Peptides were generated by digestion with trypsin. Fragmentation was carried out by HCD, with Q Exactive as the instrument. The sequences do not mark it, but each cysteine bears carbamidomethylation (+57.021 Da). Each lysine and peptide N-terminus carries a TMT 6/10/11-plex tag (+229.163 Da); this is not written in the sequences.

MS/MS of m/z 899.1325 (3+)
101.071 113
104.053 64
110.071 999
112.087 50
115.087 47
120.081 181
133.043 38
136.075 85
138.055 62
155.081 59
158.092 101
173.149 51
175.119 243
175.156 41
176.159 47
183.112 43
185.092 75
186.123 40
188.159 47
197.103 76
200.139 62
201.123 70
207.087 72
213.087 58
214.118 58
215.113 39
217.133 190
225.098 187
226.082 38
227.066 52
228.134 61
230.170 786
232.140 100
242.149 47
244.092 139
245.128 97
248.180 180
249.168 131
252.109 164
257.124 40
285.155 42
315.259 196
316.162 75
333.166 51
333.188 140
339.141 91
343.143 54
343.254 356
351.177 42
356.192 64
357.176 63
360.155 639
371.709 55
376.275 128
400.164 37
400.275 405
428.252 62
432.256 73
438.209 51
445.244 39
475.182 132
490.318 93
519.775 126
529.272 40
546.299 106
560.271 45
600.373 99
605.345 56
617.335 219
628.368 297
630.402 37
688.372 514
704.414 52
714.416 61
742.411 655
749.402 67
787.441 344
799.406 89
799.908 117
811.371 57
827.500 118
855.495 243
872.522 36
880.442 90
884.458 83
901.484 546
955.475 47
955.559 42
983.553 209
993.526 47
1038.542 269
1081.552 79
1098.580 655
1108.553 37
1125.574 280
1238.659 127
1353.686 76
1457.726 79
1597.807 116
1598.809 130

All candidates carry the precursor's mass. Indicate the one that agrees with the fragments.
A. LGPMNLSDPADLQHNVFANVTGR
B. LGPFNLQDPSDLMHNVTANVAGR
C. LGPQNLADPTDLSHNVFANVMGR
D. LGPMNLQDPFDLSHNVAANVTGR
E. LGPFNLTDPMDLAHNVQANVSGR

D, namely LGPMNLQDPFDLSHNVAANVTGR. b and y ions with a match: 11 for A, 9 for B, 4 for C, 24 for D and 5 for E.

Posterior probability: 99%
Assigned peaks:
101.071 immonium Q
104.053 immonium M
110.071 immonium H
112.087 immonium R-NH3
120.081 immonium F
155.081 int GP
158.092 y(1)-NH3
175.119 y(1)
183.112 int LS-H2O
185.092 int DP-CO
186.123 int NV-CO
197.103 int SH-CO
200.139 int NL-CO
201.123 int LS
207.087 int SH-H2O
213.087 int DP
214.118 int NV
215.113 y(2)-NH3
217.133 int PF-CO
225.098 int SH
228.134 int NL
230.170 cleaved tag
232.140 y(2)
242.149 int LQ
244.092 int QD
245.128 int PF
252.109 int HN
257.124 int AAN
285.155 int NVA
315.259 a(1)
316.162 y(3)-NH3
333.188 y(3)
339.141 int SHN
343.143 int PMN
343.254 b(1)
351.177 int HNV
356.192 int NLQ
357.176 int LQD
360.155 int DPF
400.164 int GPMN
400.275 b(2)
432.256 y(4)
438.209 int SHNV
475.182 int DPFD
519.775 y(10)++
529.272 y(5)-NH3
546.299 y(5)
560.271 int PFDLS
600.373 a(4)
617.335 y(6)
628.368 b(4)
688.372 y(7)
714.416 a(5)
742.411 b(5)
787.441 y(8)
799.406 y(15)++
799.908 y(15)++ iso1
827.500 a(6)
855.495 b(6)
884.458 y(9)-NH3
901.484 y(9)
955.559 a(7)
983.553 b(7)
1038.542 y(10)
1081.552 b(8)-NH3
1098.580 b(8)
1108.553 y(11)-NH3
1125.574 y(11)
1238.659 y(12)
1353.686 y(13)
1457.726 b(11)
1597.807 y(15)
1598.809 y(15) iso1